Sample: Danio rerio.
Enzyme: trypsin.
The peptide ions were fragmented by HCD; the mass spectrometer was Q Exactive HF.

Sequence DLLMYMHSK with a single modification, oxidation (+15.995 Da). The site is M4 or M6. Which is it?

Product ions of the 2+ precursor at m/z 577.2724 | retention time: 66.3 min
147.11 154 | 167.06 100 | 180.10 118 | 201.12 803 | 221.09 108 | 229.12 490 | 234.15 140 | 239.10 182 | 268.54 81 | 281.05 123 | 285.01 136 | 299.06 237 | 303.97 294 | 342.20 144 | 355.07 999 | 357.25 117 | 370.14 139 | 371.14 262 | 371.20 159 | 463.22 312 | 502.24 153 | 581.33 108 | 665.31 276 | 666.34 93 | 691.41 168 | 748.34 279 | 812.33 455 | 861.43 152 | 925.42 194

The peptide is DLLM(ox)YMHSK, with the modification on M4. y4 at 502.24 and y5 at 665.31 can be explained by M4 but not by M6.

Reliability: confident, 99%
Fragment matches:
mz,ion
201.12,a2
229.12,b2
812.33,y6
463.22,y7++
748.34,y6-CH4SO
665.31,y5
925.42,y7
371.20,y3
147.11,y1
502.24,y4
861.43,y7-CH4SO
342.20,b3
234.15,y2